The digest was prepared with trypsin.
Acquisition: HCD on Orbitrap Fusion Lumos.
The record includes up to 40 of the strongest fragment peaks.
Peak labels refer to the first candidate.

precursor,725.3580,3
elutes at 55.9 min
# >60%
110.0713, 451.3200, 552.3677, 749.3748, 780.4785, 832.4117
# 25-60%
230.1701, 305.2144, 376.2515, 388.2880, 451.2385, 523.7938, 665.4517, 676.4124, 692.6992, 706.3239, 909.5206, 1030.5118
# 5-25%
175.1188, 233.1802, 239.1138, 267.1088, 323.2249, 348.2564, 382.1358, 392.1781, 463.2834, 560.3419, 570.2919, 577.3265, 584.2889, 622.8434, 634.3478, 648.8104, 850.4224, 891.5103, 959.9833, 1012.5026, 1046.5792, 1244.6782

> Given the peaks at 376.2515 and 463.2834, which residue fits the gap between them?
The gap amounts to 87.0319; the matching residue is serine (S) at residue mass 87.0320.

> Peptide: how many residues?
14 residues in total.

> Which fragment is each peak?
451.32: y1 +K(+304.21), 552.37: y2 +T, 665.45: y3 +L, 780.48: y4 +D, 909.52: y5 +E, 1046.58: y6 +H, 523.79: y6²⁺, 1244.68: y8 +PT, 622.84: y8²⁺, 376.25: b1 +(+304.21)-A, 463.28: b2 +S, 577.33: b3 +N, 634.35: b4 +G, 749.37: b5 +D, 891.51: y5-H2O, 832.41: b6-H3PO4, 1030.51: b8-H3PO4, 584.29: b9-H3PO4²⁺, 648.81: b10-H3PO4²⁺, 706.32: b11-H3PO4²⁺, 348.26: a1, 692.70: prec-H3PO4³⁺, 239.11: TH internal, 267.11: HE internal, 382.14: HED internal, 110.07: imm H, 305.21: tag ion

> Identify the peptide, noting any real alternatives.
(+304.21)-ASNGDT(+79.97)PTHEDLTK(+304.21) [confident]

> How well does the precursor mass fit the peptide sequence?
-1.3 ppm, based on a calculated m/z of 725.3589.

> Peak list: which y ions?
y1, y2, y3, y4, y5, y6 and y8.